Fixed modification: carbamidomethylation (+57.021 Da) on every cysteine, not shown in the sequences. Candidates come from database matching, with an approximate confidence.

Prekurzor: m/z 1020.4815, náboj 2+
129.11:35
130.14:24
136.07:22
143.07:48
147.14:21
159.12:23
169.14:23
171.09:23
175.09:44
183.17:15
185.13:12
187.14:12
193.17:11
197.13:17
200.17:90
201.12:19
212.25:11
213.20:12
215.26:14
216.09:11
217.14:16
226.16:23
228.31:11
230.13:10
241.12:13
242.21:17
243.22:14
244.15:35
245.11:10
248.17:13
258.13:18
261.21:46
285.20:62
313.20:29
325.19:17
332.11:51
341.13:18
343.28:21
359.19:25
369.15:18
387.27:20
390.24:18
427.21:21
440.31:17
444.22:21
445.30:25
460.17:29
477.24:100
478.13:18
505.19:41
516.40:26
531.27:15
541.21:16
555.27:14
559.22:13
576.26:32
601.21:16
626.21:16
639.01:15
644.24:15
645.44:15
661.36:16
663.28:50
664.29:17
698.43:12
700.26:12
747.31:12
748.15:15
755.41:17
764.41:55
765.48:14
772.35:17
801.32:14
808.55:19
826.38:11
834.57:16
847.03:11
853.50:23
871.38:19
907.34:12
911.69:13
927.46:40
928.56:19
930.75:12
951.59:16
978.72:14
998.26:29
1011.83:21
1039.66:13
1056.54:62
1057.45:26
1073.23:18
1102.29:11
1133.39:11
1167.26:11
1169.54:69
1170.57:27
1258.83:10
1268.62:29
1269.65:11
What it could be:
- AAGLTDDQVIEYTWSENK [very high]
Calculated monoisotopic mass: 2038.9484 Da; Matched intensity: 48%; Backbone bonds with an ion: 14 of 17; Protein's organism: Mycolicibacterium smegmatis; Measured neutral mass: 2038.948 Da; Order taken from the database: T5-D7
Peaks accounted for: 147.14 [y1], 261.21 [y2], 390.24 [y3], 477.24 [y4], 663.28 [y5], 764.41 [y6], 927.46 [y7], 1056.54 [y8], 1169.54 [y9], 1268.62 [y10], 143.07 [b2], 200.17 [b3], 313.20 [b4], 644.24 [b7], 772.35 [b8], 871.38 [b9], 129.11 [y1-H2O], 244.15 [y2-NH3], 460.17 [y4-NH3], 626.21 [b7-H2O], 755.41 [b8-NH3], 853.50 [b9-H2O], 285.20 [a4], 136.07 [imm. Y], 159.12 [imm. W], 478.13 [y4 M+1], 664.29 [y5 M+1], 765.48 [y6 M+1], 928.56 [y7 M+1], 1057.45 [y8 M+1], 1170.57 [y9 M+1], 1269.65 [y10 M+1]

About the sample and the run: The biological source of the sample is Mycolicibacterium smegmatis. Sample conditions: material: whole cells; medium: Middlebrook 7H9; time: mid-exponential phase (OD600 0.8); genotype: wild type. The proteins were cleaved with trypsin. The instrument in this experiment was Orbitrap Fusion. Fragment tolerance: 0.5 m/z.